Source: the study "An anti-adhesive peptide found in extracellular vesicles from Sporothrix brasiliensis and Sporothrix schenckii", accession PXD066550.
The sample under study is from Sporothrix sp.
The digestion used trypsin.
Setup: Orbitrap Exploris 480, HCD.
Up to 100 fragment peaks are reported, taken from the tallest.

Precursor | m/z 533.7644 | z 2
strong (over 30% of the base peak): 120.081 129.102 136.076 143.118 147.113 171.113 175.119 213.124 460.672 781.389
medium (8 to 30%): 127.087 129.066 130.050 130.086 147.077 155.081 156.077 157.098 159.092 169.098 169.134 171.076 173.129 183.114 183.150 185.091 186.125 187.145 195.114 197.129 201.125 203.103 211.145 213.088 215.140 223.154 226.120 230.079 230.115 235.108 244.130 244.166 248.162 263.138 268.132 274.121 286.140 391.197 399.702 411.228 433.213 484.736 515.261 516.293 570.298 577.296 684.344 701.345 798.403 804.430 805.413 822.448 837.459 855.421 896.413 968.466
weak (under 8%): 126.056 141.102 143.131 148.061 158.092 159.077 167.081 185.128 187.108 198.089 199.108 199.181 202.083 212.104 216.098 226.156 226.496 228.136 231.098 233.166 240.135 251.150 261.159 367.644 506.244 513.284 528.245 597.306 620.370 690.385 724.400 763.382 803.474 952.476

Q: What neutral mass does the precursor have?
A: Neutral mass: 1065.514 Da; formula: (m/z − 1.00728) × 2.

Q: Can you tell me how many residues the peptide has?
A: 9 residues.

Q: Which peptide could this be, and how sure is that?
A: {"AVDPSWYTK": 0.99}

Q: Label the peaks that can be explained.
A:
147.113: y1
248.162: y2
411.228: y3
597.306: y4
684.344: y5
781.389: y6
391.197: y6^2+
896.413: y7
171.113: b2
286.140: b3
129.102: y1-18
130.086: y1-17
763.382: y6-18
268.132: b3-18
143.118: a2
136.076: imm. Y
159.092: imm. W

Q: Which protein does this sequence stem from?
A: Ubiquinone biosynthesis protein (COQ9, A0ABP0CWM4, Sporothrix eucalyptigena), residues 239 to 247.